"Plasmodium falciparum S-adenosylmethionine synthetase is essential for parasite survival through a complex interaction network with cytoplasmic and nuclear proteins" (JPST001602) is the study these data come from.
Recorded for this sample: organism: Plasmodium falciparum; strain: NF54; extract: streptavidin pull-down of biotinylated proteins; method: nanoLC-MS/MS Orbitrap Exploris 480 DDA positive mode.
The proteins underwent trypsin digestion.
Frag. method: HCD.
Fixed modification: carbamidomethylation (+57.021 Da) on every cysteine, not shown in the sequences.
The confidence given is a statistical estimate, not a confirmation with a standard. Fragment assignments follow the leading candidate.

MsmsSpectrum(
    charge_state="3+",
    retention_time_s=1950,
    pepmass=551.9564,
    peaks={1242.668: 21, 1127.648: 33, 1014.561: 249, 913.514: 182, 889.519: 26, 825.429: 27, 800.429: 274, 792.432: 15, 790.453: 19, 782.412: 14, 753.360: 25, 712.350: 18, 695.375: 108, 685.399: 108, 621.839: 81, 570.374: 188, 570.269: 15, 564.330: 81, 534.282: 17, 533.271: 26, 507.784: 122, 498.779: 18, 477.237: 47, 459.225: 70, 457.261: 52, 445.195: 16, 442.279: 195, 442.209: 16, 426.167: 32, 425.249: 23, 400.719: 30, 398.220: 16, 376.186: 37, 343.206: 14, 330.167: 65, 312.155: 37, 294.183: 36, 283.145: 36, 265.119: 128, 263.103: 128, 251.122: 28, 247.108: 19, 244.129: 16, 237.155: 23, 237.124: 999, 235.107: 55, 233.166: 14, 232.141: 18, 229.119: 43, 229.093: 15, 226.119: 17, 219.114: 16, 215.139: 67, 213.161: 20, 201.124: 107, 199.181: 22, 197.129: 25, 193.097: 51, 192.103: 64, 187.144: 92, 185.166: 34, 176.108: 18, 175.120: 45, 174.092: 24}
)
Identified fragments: y1 at 175.120, y2 at 232.141, y4 at 442.279, y5 at 570.374, y6 at 685.399, y6²⁺ at 343.206, y7 at 800.429, y7²⁺ at 400.719, y8 at 913.514, y8²⁺ at 457.261, y9 at 1014.561, y9²⁺ at 507.784, y10 at 1127.648, y10²⁺ at 564.330, y11 at 1242.668, y11²⁺ at 621.839, y12²⁺ at 695.375, b2 at 265.119, y4-NH3 at 425.249, y7-H2O at 782.412, y9-H2O²⁺ at 498.779, b2-H2O at 247.108, a2 at 237.124, int IT-CO at 187.144, int IT-H2O at 197.129, int DI-CO at 201.124, int IT at 215.139, int DI at 229.119, int FD-CO at 235.107, int DK at 244.129, int FD at 263.103, int DIT-H2O at 312.155, int DIT at 330.167, int FDI at 376.186, int YFD at 426.167, int TIDD at 445.195, int FDIT at 477.237
Putative peptide: TYFDITIDDKPLGR (0.99)
Modifications: none
Molecular formula: C75H116N18O24
Error: +3.9 ppm
Backbone bonds with an ion: 11 of 13
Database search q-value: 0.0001
Residues whose order the peaks leave open: T1-Y2, P11-L12